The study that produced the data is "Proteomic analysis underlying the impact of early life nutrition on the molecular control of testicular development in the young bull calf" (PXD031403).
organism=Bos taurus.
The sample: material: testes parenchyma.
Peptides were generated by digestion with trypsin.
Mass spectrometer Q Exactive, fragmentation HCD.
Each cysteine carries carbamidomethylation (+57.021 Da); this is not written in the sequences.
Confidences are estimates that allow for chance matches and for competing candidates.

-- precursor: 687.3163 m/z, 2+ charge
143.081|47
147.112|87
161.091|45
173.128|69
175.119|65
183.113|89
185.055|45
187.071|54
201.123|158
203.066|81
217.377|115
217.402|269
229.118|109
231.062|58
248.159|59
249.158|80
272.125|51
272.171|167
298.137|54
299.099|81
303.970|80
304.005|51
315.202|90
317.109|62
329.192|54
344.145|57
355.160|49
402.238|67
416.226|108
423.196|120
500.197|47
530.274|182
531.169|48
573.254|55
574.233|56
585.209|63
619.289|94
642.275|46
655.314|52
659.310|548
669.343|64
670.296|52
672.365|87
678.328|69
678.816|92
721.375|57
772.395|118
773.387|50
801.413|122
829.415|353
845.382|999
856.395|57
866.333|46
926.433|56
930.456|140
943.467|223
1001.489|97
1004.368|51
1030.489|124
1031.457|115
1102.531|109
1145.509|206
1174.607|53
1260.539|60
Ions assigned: 659.310 y6, 829.415 y8, 943.467 y9, 1145.509 y11, 530.274 y5, 272.171 y2, 201.123 a2, 1030.489 y10, 772.395 y7, 229.118 b2, 416.226 y4, 299.099 int(DSN-H2O), 175.119 y1, 585.209 b6-NH3, 317.109 int(DSN), 1260.539 y12, 344.145 b3, 926.433 y9-NH3, 573.254 y11++, 329.192 y3, 642.275 y6-NH3
Call: LDDSNGIENSGPR (firm, 99%)
Elemental formula: C54H88N18O24 | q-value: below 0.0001 | Neutral mass: 1372.618 Da